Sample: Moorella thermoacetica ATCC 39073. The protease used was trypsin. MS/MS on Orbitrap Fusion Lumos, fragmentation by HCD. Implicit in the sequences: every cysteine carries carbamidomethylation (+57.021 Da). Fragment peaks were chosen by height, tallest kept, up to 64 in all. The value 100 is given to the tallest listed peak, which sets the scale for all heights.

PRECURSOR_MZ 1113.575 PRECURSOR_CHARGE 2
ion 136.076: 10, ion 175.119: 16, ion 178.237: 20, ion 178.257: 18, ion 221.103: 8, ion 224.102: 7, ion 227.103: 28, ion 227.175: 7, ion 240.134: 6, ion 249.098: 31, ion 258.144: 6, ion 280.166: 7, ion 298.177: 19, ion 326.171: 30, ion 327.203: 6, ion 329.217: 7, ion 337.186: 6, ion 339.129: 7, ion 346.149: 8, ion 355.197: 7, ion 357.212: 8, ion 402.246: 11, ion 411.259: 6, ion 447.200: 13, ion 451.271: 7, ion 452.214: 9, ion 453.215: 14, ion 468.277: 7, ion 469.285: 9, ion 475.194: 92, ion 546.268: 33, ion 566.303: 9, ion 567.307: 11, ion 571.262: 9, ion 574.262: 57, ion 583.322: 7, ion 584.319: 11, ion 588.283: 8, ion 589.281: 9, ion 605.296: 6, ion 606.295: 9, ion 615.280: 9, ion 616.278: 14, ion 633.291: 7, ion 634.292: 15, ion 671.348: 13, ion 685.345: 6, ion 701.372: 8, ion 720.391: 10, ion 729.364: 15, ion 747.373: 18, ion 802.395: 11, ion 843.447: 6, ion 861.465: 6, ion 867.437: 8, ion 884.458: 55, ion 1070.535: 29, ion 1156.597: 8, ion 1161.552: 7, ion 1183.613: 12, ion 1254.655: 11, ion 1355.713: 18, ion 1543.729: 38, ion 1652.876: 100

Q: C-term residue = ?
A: Arginine (R)

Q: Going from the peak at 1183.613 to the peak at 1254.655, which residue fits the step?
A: A gap of 71.042 fits alanine (A), residue mass 71.037.

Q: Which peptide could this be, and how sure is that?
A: [Gln->pyro-Glu]-QHPEVPSLTALWPAANVQER (0.98)

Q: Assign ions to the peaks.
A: y1 at 175.119 | y8 at 884.458 | y9 at 1070.535 | y10 at 1183.613 | y11 at 1254.655 | y12 at 1355.713 | y15 at 1652.876 | b2 at 249.098 | b3 at 346.149 | b4 at 475.194 | b5 at 574.262 | b11 at 1156.597 | y8-NH3 at 867.437 | b14-NH3 2+ at 747.373 | a2 at 221.103 | a4 at 447.200 | a5 at 546.268 | internal PE at 227.103 | internal PAA at 240.134 | internal PSL-H2O at 280.166 | internal PSL at 298.177 | internal PEV at 326.171

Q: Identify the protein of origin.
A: NADH-quinone oxidoreductase subunit C (nuoC, Q2RJU5), residues 87 to 106; the same sequence is also encoded elsewhere (other genes: 1).